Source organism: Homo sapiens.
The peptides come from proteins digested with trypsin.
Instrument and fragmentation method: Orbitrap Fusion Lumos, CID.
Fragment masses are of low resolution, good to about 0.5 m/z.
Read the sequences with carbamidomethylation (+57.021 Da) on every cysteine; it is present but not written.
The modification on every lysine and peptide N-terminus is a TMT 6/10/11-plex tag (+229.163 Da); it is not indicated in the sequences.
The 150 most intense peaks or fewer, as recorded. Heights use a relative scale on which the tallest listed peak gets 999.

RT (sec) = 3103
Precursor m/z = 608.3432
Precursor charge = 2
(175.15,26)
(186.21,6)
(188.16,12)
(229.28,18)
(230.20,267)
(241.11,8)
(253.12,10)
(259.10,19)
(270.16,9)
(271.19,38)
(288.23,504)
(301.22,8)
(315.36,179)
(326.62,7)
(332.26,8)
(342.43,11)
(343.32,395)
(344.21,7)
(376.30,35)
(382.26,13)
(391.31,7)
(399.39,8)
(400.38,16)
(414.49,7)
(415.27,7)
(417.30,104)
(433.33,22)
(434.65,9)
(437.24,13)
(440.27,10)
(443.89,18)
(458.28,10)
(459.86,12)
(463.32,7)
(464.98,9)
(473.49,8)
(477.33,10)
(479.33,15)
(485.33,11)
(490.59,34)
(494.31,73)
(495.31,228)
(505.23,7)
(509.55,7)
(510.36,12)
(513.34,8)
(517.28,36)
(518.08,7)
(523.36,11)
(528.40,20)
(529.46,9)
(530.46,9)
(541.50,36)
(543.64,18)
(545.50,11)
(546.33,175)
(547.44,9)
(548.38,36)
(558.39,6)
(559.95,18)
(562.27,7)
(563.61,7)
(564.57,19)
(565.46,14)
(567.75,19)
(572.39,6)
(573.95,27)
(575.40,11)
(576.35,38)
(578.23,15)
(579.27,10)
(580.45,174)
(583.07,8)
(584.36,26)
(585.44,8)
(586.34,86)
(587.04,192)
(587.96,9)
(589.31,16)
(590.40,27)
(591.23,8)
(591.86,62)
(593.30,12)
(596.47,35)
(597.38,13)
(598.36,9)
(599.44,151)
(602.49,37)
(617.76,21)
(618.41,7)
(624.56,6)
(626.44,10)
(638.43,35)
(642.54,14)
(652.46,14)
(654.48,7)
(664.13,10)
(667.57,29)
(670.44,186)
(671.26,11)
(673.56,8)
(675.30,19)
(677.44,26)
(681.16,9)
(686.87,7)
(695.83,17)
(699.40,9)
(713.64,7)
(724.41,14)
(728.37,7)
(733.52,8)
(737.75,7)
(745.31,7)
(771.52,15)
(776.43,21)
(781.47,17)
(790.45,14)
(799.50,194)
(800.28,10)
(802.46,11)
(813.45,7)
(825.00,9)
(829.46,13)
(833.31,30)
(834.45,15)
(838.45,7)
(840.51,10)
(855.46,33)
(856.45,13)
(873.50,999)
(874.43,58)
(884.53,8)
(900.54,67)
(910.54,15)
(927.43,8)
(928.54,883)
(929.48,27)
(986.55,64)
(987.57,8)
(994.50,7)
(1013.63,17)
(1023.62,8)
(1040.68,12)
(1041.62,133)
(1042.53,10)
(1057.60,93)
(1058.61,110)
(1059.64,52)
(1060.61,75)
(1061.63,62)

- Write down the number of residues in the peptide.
  Residue count: 8.

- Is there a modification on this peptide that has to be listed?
  No modification to report.

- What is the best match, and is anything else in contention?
  LPTEEEIR
ID confidence: 0.99

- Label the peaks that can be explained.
  175.15,y_1
288.23,y_2
417.30,y_3
546.33,y_4
776.43,y_6
873.50,y_7
343.32,b_1
541.50,b_3
670.44,b_4
799.50,b_5
928.54,b_6
1041.62,b_7
271.19,y_2-17
855.46,y_7-18
315.36,a_1
900.54,a_6
599.44,prec-18(2+)
547.44,y_4 M+1
671.26,b_4 M+1
856.45,y_7-18 M+1
874.43,y_7 M+1
929.48,b_6 M+1
1042.53,b_7 M+1

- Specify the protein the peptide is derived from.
  Transcription initiation factor TFIID subunit 1-like (TAF1L, Q8IZX4), residues 889 to 896; number of other genes with the same peptide: 1.